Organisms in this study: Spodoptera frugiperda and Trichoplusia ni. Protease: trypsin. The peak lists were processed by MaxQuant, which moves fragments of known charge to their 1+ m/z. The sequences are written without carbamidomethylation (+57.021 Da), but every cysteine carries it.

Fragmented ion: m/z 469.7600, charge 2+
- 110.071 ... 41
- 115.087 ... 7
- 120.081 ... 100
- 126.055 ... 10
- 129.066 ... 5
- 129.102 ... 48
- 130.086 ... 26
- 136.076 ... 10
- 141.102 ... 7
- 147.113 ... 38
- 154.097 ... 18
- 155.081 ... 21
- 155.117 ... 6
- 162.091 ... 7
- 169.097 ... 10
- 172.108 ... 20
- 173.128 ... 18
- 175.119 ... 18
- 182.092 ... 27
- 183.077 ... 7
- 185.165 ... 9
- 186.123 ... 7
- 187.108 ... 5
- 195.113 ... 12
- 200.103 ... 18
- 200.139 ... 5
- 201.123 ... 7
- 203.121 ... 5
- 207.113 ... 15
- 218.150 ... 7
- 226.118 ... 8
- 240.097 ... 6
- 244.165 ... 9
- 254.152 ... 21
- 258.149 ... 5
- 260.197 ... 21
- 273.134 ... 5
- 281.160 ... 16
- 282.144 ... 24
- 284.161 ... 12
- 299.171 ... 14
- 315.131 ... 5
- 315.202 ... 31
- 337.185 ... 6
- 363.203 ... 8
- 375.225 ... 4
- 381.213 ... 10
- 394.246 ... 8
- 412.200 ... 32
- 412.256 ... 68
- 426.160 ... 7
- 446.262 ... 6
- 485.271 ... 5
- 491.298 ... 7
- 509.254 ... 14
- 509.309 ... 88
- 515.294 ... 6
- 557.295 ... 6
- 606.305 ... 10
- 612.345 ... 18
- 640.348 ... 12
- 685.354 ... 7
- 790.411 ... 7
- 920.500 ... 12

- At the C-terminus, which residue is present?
  That is lysine (K).

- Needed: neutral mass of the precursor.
  937.505 Da, obtained as 2 × (m/z − 1.00728).

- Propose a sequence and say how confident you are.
  QAVMPPPAK
Probability correct: 99%
Could also be: n/a

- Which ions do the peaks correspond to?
  y1-H2O = 129.10, y1-NH3 = 130.09, internal-PA-CO = 141.10, y1 = 147.11, internal-PA = 169.10, a2 = 172.11, b2-H2O = 182.09, b2-NH3 = 183.08, internal-PP = 195.11, b2 = 200.10, y2-H2O = 200.14, y2-NH3 = 201.12, y2 = 218.15, b3-H2O = 281.16, b3-NH3 = 282.14, b3 = 299.17, y3 = 315.20, internal-PPPA = 363.20, y4-H2O = 394.25, b4-H2O = 412.20, y4 = 412.26, b5-H2O = 509.25, y5 = 509.31, b6-H2O = 606.31, y6 = 640.35

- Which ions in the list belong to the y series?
  y1, y2, y3, y4, y5 and y6.

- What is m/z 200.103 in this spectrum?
  m/z 200.103 is identified as b2, representing the first 2 residues (QA), charge 1+.

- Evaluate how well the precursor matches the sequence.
  The m/z calculates to 469.7600, so the error is -0.1 ppm.